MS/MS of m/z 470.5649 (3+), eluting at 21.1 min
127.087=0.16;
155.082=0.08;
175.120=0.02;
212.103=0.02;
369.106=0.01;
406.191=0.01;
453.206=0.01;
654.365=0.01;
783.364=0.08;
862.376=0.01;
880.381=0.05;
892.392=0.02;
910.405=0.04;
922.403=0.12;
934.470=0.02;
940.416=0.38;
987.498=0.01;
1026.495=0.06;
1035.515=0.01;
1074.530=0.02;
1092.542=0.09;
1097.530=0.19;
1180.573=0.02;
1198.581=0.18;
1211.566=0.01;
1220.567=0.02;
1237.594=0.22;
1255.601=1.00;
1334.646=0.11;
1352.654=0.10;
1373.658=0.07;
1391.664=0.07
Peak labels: 127.087 a2, 155.082 b2, 212.103 b3, 453.206 b6-H2O, 783.364 y7, 1026.495 y9, 1097.530 y10, 1180.573 y11-H2O, 1198.581 y11, 1211.566 b13-NH3, 1237.594 y12-H2O, 1255.601 y12, 1334.646 y13-H2O, 1352.654 y13
Rank 1: GPGTASRPSSSRSY [probable, 90%]
Mods: none
Precursor mass error: +2.4 ppm
Matched intensity: 70%
Backbone bonds with an ion: 6 of 13
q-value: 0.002
Observed mass: 1408.673 Da

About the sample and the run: Source organism: Homo sapiens. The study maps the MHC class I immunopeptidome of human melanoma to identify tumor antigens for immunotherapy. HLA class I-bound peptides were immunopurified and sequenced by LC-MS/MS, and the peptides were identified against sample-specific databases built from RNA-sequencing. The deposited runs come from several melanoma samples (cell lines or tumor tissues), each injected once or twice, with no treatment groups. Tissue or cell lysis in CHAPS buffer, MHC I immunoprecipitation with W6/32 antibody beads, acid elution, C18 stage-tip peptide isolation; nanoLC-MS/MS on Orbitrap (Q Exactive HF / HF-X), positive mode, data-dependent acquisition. These are peptides measured without any protease digest.